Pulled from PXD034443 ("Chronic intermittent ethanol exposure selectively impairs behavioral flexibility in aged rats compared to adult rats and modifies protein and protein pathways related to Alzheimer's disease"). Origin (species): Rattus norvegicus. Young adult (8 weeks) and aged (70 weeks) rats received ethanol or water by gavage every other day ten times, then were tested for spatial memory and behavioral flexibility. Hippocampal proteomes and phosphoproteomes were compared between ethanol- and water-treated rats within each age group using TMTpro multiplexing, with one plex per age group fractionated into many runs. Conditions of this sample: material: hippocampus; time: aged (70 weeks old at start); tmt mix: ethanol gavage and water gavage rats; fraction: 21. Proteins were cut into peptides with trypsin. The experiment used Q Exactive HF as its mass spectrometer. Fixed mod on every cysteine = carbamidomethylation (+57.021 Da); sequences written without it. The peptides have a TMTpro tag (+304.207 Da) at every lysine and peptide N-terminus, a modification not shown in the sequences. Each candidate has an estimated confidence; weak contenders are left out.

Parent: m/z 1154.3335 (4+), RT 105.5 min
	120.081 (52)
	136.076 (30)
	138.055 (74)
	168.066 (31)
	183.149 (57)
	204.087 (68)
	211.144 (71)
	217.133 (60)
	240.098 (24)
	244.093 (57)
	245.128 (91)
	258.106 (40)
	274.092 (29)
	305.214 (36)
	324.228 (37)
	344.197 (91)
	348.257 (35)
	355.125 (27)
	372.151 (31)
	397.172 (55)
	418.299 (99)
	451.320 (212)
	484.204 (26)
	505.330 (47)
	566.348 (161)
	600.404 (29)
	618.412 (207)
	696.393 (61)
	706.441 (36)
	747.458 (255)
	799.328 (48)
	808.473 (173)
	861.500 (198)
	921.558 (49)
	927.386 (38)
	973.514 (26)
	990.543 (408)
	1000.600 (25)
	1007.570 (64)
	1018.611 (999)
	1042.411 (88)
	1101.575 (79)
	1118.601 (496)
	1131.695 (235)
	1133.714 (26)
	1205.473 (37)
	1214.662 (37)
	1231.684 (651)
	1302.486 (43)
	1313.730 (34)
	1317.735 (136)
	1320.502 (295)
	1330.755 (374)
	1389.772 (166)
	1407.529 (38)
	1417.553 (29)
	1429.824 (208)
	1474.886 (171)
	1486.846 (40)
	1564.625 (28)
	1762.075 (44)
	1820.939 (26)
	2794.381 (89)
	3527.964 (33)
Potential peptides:
- ISIENEQLVVGSCSPPSDSWEQDYDPFVLPLLEDK: 99%
Theoretical neutral mass: 4613.3020 Da
Mass error: +0.6 ppm
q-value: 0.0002
Protein: Twinfilin-1 (Twf1, Q5RJR2)
Species: Rattus norvegicus
Neutral mass: 4613.305 Da
Identified fragments: {"120.081": "Imm-F", "136.076": "Imm-Y", "183.149": "LP-CO internal", "211.144": "LP internal", "217.133": "PF-CO internal", "240.098": "EQ-H2O internal", "244.093": "EN internal", "245.128": "PF internal", "258.106": "EQ internal", "305.214": "whole tag", "324.228": "LPL internal", "344.197": "PFV internal", "372.151": "NEQ internal", "397.172": "PPSD internal", "418.299": "b(1)", "451.320": "y(1)", "484.204": "PPSDS internal", "505.330": "b(2)", "566.348": "y(2)", "600.404": "b(3)-H2O", "618.412": "b(3)", "747.458": "b(4)", "808.473": "y(4)", "861.500": "b(5)", "921.558": "y(5)", "973.514": "b(6)-NH3", "990.543": "b(6)", "1000.600": "y(6)-H2O", "1018.611": "y(6)", "1101.575": "b(7)-NH3", "1118.601": "b(7)", "1131.695": "y(7)", "1214.662": "b(8)-NH3", "1231.684": "b(8)", "1313.730": "b(9)-NH3", "1330.755": "b(9)", "1429.824": "b(10)", "1474.886": "y(10)", "1486.846": "b(11)", "1820.939": "b(14)", "2794.381": "y(21)"}